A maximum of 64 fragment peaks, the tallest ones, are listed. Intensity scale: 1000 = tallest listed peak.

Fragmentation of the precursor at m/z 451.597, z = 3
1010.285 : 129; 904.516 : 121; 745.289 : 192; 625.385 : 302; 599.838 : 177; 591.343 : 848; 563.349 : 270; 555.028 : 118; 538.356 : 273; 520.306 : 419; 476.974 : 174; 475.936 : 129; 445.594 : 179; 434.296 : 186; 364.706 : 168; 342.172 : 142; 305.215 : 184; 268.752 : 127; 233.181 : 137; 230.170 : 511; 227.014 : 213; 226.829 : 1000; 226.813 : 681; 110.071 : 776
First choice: [TMTpro]-GGTAHSSK[TMTpro] (high, 95%)
Mods: a TMTpro tag on the N-terminus and a TMTpro tag on K8
Chemical formula: C45[13C]14H99N13[15N]4O18
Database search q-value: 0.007
Stretches of unproven order: G1-T3, S7-K8
Ion assignments: 110.071 = immonium H; 305.215 = tag ion; 364.706 = b5^2+; 434.296 = y1-17; 445.594 = p-18^3+; 520.306 = b3; 538.356 = y2; 563.349 = a4; 591.343 = b4; 625.385 = y3

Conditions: This one is from Bdellovibrio bacteriovorus HD100. Sample details: strain: HD100 and K-12 MG1655; material: cell pellet; genotype: wild type; medium: Ca/HEPES buffer. The protease here was trypsin. The experiment used Orbitrap Fusion Lumos as its mass spectrometer.